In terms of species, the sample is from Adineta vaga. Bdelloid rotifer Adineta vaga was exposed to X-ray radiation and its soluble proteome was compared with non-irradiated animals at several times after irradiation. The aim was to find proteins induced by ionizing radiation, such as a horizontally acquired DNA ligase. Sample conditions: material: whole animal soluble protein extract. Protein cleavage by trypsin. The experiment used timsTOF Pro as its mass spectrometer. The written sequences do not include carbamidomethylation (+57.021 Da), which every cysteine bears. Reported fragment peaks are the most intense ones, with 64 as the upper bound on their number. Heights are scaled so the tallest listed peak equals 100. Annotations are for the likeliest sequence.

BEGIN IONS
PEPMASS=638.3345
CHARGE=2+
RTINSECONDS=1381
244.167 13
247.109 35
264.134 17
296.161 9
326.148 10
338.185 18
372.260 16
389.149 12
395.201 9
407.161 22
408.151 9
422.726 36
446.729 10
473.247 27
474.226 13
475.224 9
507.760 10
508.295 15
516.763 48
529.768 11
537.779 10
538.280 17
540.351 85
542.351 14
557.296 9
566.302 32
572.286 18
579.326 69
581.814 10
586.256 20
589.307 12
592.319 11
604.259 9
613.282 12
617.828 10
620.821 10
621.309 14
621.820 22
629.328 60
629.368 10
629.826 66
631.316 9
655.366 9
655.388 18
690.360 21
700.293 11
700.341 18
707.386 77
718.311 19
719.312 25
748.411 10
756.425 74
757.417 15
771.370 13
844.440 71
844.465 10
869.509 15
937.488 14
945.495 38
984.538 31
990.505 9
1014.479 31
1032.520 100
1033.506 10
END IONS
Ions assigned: 244.167 y2 +PK | 372.260 y3 +K | 540.351 y5 +PA | 655.388 y6 +D | 756.425 y7 +T | 869.509 y8 +I | 984.538 y9 +D | 407.161 b3 +QYD | 1032.520 b9 | 516.763 b9^2 | 389.149 b3-H2O | 604.259 b5-NH3 | 718.311 b6-H2O | 1014.479 b9-H2O | 264.134 a2 | 629.328 precursor-H2O^2 | 629.826 precursor-NH3^2
First choice: QYDITDPAKPK
Assignment confidence: firm
Calculated mass: 1274.6507 Da
Mass error: +3.0 ppm
Share of listed intensity explained: 42%
Cleavages seen: 7 of 10
Protein: Methanethiol oxidase (EDS130_LOCUS38546, A0A815NGK0)
Order not shown by the fragments: Q1-Y2, P7-A8, P10-K11